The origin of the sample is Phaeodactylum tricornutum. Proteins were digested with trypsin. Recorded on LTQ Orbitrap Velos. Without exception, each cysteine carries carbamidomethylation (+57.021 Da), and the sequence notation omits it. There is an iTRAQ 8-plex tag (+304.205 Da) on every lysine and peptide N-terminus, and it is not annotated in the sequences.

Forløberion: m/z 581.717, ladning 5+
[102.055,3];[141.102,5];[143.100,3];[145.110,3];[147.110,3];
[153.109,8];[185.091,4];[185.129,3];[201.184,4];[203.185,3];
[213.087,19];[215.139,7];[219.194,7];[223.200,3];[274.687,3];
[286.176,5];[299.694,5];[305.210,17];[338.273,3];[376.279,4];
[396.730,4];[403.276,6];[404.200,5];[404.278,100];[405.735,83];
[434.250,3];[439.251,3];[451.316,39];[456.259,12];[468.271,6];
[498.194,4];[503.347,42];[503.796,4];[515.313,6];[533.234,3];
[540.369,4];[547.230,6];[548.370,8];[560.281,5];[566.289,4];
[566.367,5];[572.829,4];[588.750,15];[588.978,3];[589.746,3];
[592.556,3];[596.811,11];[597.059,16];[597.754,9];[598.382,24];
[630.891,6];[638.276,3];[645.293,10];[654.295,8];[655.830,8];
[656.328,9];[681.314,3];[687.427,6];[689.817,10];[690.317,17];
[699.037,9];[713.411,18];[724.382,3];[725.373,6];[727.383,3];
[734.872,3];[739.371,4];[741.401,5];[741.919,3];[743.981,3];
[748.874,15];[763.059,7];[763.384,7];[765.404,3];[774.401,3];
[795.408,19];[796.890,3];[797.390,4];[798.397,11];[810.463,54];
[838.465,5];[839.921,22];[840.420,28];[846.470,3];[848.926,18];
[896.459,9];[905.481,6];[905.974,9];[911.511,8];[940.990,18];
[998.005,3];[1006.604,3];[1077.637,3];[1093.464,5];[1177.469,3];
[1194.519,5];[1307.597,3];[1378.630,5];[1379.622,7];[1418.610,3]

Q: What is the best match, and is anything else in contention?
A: VVPAEEEHDWVTLALTPDFK
Match confidence: 99%

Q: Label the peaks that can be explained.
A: y1 451.316, y2 598.382, y2^2+ 299.694, y3 713.411, y4 810.463, y4^2+ 405.735, y5 911.511, y5^2+ 456.259, b1 404.278, b2 503.347, b9^2+ 655.830, b10^2+ 748.874, b11^2+ 798.397, b12^2+ 848.926, b13^2+ 905.481, b14^2+ 940.990, y4-18^2+ 396.730, y6-18^2+ 503.796, y7-18 1077.637, y12-18^2+ 846.470, b12-18^2+ 839.921, b13-18^2+ 896.459, a1 376.279, int PD-28 185.091, int LA 185.129, int PD 213.087, int TL 215.139, int TLA 286.176, immonium E 102.055, intact tag 305.210, b9^2+ 13C 656.328, b12-18^2+ 13C 840.420

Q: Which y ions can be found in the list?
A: y1, y2, y3, y4 and y5.

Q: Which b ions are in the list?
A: b1, b2, b9, b10, b11, b12, b13 and b14.